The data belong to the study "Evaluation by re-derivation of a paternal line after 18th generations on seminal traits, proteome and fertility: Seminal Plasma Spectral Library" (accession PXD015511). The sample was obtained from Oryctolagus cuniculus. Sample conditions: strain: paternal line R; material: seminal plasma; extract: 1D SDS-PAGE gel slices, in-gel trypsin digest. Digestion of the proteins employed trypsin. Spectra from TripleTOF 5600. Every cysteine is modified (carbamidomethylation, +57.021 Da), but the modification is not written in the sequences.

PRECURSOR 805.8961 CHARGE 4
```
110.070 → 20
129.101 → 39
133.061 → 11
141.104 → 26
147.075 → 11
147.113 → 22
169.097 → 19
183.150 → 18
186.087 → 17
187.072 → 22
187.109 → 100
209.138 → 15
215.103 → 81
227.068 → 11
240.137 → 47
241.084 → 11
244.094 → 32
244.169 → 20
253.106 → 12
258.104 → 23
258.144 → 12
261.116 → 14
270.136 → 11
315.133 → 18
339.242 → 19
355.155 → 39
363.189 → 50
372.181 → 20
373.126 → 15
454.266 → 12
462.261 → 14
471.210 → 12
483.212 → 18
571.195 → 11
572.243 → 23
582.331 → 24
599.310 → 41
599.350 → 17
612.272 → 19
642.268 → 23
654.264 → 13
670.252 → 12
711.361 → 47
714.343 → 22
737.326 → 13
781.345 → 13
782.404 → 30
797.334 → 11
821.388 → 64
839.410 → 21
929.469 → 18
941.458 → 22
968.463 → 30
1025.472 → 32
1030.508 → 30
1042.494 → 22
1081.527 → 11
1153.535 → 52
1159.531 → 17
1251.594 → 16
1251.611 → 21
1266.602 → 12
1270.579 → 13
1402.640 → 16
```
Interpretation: DVIPLKDQEAGEGQVPAADQETSKDHVSEK
Conf.: good, 90%
Not ruled out: nothing close
Molecular formula: C135H218N38O53; Calculated mass: 3219.5531 Da; Precursor error: +0.7 ppm; Matched intensity: 44%; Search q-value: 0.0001; Protein: Semen coagulum protein (SVP200, A0A7M1IL81); Protein's organism: Oryctolagus cuniculus; Observed mass: 3219.555 Da
Ion assignments:
```
110.070 → 20 H immonium
129.101 → 39 y1-H2O
133.061 → 11 ?
141.104 → 26 ?
147.075 → 11 ?
147.113 → 22 y1
169.097 → 19 ?
183.150 → 18 ?
186.087 → 17 ?
187.072 → 22 ?
187.109 → 100 a2
209.138 → 15 ?
215.103 → 81 b2
227.068 → 11 ?
240.137 → 47 ?
241.084 → 11 ?
244.094 → 32 internal GEG
244.169 → 20 ?
253.106 → 12 ?
258.104 → 23 ?
258.144 → 12 y2-H2O
261.116 → 14 ?
270.136 → 11 ?
315.133 → 18 ?
339.242 → 19 ?
355.155 → 39 ?
363.189 → 50 y3
372.181 → 20 ?
373.126 → 15 ?
454.266 → 12 internal PLKD
462.261 → 14 y4
471.210 → 12 ?
483.212 → 18 ?
571.195 → 11 ?
572.243 → 23 ?
582.331 → 24 ?
599.310 → 41 y5
599.350 → 17 ?
612.272 → 19 ?
642.268 → 23 ?
654.264 → 13 ?
670.252 → 12 ?
711.361 → 47 internal PLKDQE
714.343 → 22 y6
737.326 → 13 ?
781.345 → 13 ?
782.404 → 30 ?
797.334 → 11 ?
821.388 → 64 y15++
839.410 → 21 ?
929.469 → 18 y8
941.458 → 22 ?
968.463 → 30 ?
1025.472 → 32 b29+++
1030.508 → 30 y9
1042.494 → 22 ?
1081.527 → 11 ?
1153.535 → 52 ?
1159.531 → 17 ?
1251.594 → 16 ?
1251.611 → 21 ?
1266.602 → 12 ?
1270.579 → 13 y11-NH3
1402.640 → 16 y12
```